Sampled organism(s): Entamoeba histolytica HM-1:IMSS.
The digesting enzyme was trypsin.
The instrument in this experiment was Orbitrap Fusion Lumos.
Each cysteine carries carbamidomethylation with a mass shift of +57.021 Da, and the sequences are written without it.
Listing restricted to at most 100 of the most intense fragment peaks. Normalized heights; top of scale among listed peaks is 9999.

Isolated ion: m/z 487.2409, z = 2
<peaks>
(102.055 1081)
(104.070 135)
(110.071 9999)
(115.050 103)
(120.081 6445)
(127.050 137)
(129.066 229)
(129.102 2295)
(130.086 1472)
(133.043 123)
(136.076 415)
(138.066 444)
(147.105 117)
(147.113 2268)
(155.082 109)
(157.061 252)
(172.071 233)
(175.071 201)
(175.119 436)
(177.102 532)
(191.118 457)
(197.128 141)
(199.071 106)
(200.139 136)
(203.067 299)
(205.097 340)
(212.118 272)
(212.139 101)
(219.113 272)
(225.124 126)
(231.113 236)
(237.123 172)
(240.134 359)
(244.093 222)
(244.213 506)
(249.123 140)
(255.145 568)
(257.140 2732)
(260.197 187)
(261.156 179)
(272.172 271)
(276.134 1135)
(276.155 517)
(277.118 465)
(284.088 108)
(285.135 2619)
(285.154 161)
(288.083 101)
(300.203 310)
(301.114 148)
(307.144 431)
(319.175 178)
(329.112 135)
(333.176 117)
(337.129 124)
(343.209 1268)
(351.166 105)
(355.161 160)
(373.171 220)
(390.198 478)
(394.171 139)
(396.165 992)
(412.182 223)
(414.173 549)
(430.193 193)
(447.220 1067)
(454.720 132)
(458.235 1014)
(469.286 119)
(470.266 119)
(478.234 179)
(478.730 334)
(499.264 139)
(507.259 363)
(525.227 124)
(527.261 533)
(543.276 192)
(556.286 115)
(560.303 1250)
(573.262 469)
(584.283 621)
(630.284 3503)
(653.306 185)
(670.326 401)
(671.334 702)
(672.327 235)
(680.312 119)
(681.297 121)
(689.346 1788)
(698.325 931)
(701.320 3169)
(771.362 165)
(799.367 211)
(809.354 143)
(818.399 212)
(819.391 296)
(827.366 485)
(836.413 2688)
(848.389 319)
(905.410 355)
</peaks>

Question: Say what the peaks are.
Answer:
y1: 147.113
y2: 276.155
y3: 390.198
y4: 447.220
y5: 560.303
y6: 689.346
y7: 836.413
b2: 285.135
b3: 414.173
b4: 527.261
b5: 584.283
b6: 698.325
b7: 827.366
y1-18: 129.102
y1-17: 130.086
y3-17: 373.171
y4-17: 430.193
y5-17: 543.276
y6-18: 671.334
y7-18: 818.399
y7-17: 819.391
b3-18: 396.165
b6-18: 680.312
b6-17: 681.297
b7-18: 809.354
a2: 257.140
a4: 499.264
a5: 556.286
a6: 670.326
a7: 799.367
prec-18^2: 478.234
prec-17^2: 478.730
internal GN: 172.071
internal NE: 244.093
internal FE-28: 249.123
internal FE: 277.118
internal LGN: 285.154
internal GNE: 301.114
immonium E: 102.055
immonium H: 110.071
immonium F: 120.081

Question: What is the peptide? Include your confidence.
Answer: HFELGNEK
Estimated probability: 0.99

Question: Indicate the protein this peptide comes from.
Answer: 60S ribosomal protein L44, putative (EHI_092120, C4LS99), residues 88 to 95.

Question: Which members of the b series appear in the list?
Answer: b2, b3, b4, b5, b6 and b7.

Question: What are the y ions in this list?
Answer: y1, y2, y3, y4, y5, y6 and y7.

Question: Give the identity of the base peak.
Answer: The ion immonium H accounts for m/z 110.071: the immonium ion of histidine.